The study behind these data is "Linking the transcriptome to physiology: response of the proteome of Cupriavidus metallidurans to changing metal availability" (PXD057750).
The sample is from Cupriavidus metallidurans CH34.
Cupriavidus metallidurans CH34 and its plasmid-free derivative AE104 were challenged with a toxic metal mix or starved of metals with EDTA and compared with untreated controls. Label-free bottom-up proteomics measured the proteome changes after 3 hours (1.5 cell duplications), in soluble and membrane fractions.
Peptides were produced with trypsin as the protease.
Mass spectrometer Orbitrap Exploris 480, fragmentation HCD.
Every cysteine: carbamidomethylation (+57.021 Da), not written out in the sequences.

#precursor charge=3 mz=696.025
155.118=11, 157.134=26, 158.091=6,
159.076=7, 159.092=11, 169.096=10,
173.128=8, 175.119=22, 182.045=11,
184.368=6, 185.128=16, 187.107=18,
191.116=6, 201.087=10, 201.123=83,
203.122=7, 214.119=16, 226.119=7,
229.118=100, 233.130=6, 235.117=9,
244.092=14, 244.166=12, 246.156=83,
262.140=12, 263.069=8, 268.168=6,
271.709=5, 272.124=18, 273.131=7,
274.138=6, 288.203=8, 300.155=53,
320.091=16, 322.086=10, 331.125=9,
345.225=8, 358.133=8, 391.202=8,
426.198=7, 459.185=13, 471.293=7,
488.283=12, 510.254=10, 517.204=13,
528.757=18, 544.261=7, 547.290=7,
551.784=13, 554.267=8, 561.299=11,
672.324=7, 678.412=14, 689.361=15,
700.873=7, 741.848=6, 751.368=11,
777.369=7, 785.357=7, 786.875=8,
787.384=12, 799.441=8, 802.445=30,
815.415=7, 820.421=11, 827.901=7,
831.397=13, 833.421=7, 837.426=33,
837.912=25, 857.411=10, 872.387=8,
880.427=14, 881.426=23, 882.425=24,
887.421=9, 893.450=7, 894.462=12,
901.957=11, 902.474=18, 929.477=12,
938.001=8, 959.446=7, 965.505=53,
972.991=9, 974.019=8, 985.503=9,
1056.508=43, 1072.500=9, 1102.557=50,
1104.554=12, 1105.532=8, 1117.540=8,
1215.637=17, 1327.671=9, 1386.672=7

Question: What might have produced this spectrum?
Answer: {"VEAITGDNALHYLQSLDAR": 0.99}

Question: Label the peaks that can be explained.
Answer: 157.134 [int(AI-CO)] | 158.091 [y1-NH3] | 159.076 [int(TG)] | 175.119 [y1] | 185.128 [int(AI)] | 201.087 [int(EA)] | 201.123 [a2] | 229.118 [b2] | 246.156 [y2] | 300.155 [b3] | 551.784 [y9 2+] | 561.299 [y5] | 672.324 [y6-NH3] | 689.361 [y6] | 700.873 [y12 2+] | 802.445 [y7] | 837.426 [y15 2+] | 929.477 [y17 2+] | 965.505 [y8] | 1102.557 [y9] | 1215.637 [y10]

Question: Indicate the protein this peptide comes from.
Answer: Alanine--tRNA ligase (alaS, Q1LQ59), residues 694 to 712.

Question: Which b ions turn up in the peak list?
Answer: b2 and b3.

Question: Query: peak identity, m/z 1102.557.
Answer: Ion: y9. m/z: 1102.557. Corresponds to the last 9 residues (HYLQSLDAR), charge 1+.